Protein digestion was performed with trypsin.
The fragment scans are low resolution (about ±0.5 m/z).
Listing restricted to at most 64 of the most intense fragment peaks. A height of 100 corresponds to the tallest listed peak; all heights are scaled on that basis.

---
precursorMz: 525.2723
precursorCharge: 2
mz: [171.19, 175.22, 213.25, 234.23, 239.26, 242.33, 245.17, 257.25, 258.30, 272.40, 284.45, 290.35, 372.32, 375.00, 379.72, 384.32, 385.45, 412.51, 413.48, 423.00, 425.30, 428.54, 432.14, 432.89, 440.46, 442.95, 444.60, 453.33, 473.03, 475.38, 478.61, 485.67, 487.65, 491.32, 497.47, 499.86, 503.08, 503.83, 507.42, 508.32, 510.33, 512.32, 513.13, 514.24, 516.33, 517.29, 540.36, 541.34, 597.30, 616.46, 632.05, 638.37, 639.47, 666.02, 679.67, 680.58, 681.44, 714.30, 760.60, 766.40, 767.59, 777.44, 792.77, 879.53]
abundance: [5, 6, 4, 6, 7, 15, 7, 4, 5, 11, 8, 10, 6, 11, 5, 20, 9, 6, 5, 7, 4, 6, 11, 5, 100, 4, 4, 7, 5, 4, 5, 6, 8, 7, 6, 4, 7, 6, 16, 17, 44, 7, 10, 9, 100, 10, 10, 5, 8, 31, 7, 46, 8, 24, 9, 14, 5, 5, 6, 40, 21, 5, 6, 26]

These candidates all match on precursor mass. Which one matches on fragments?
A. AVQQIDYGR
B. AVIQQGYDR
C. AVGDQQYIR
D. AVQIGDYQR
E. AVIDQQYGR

B, sequence AVIQQGYDR.

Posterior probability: 0.99
Peaks accounted for: y1+ 175.22, y2+ 290.35, y3+ 453.33, y4+ 510.33, y5+ 638.37, y6+ 766.40, y7+ 879.53, y7++ 440.46, b2+ 171.19, b5+ 540.36, b6+ 597.30, b7+ 760.60, parent-H2O++ 516.33, y5+ isotope 639.47, y6+ isotope 767.59